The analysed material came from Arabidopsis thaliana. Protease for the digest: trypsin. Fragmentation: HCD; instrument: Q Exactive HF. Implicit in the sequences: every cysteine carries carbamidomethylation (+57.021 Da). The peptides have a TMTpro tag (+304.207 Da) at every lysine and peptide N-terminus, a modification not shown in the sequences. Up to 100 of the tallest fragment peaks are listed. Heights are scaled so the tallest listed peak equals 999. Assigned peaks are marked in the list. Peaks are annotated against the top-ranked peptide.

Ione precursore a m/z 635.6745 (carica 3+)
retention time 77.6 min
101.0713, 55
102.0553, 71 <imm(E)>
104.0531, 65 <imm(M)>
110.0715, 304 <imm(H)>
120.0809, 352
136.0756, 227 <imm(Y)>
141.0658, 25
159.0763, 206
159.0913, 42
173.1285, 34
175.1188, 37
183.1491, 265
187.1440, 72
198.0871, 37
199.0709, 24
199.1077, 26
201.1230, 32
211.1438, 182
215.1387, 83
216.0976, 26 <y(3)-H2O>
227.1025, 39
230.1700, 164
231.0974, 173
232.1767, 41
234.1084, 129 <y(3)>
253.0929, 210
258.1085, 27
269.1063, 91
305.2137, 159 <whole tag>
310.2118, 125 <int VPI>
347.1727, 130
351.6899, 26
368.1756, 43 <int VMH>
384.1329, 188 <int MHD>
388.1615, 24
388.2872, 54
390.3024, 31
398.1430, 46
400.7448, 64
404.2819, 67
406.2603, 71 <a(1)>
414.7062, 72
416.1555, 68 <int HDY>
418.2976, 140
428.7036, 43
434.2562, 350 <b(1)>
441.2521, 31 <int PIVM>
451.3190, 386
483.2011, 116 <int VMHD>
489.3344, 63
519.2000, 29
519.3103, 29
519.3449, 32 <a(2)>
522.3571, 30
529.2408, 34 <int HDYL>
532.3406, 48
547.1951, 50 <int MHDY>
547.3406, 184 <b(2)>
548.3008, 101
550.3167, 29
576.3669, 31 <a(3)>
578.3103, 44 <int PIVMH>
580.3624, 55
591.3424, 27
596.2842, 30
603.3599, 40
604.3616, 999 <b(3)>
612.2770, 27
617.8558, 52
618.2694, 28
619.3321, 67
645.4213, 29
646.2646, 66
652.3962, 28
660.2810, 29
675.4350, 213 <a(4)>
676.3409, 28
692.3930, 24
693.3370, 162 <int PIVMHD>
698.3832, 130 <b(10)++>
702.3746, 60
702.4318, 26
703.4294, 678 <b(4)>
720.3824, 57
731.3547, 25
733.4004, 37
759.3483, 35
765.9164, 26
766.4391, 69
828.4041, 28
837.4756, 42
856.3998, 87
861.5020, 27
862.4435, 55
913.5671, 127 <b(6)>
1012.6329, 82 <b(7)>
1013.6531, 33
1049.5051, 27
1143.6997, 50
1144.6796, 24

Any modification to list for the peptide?
No reportable modification.

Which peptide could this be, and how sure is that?
ELGVPIVMHDYLTGG
Confidence in the match: confident
Also possible: none found

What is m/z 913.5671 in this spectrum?
The peak at m/z 913.5671 is b(6): the first 6 residues (ELGVPI), charge 1+.

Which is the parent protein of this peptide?
Ribulose bisphosphate carboxylase large chain (rbcL, O03042), residues 259 to 273; it is shared, with other genes numbering 2.

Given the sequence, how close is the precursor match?
That is an error of -1.1 ppm, since the calculated m/z is 635.6752.